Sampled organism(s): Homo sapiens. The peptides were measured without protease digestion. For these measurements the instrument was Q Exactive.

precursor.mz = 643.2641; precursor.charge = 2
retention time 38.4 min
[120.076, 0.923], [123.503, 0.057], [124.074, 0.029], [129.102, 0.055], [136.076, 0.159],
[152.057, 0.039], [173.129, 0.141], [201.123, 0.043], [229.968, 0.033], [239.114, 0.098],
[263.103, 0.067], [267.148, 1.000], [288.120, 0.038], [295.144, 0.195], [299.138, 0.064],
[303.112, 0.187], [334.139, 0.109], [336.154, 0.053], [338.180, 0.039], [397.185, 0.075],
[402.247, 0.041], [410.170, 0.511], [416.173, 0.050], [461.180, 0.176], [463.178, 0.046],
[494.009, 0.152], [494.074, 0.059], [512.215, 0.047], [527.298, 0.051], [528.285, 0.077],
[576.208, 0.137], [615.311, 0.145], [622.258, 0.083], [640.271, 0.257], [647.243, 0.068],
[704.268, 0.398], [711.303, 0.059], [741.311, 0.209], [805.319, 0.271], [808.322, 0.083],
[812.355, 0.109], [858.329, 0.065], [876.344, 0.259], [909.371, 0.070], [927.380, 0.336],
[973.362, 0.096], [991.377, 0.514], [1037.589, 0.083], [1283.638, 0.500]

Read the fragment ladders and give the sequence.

Precursor at m/z 643.2641 and 2+, hence neutral mass 1284.514 Da.

y-ion series, C-terminus onward, starting at 19.018 (water plus a proton):
y2 303.112: +284.094 = possibly H + M(+15.99) (order not shown)
y4 461.180: +158.068 = possibly A + S, or G + T (order not shown)
y5 576.208: +115.028 = D
y6 647.243: +71.035 = A
y7 704.268: +57.025 = G
y8 805.319: +101.051 = T
y9 876.344: +71.025 = A
y10 991.377: +115.033 = D
MH+ minus the last y ion: 294.14 = a mass that would fit F + F

From a start of one proton (1.007), the b ions read from the N-terminal end:
b2 295.144: +294.137 = a mass that would fit F + F
b3 410.170: +115.026 = D

Together the steps give [294.137]DATGAD[158.068][284.094], with each open stretch written as its mass.

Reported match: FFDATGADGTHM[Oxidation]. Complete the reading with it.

294.137 = FF (calculated 294.137)
158.068 = GT (calculated 158.069)
284.094 = HM[Oxidation] (calculated 284.094)
Total: 1284.508 Da calculated, 1284.514 Da from the precursor.

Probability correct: 0.99
Assignments: y2 +HM[Oxidation] 303.112 | y4 +GT 461.180 | y5 +D 576.208 | y6 +A 647.243 | y7 +G 704.268 | y8 +T 805.319 | y9 +A 876.344 | y10 +D 991.377 | b2 +FF 295.144 | b3 +D 410.170 | y2-CH4SO 239.114 | y4-CH4SO 397.185 | y7-CH4SO 640.271 | y8-CH4SO 741.311 | y9-CH4SO 812.355 | y9-H2O 858.329 | y10-CH4SO 927.380 | y10-H2O 973.362 | a2 267.148 | internal FD 263.103 | internal DAT 288.120 | internal FDA 334.139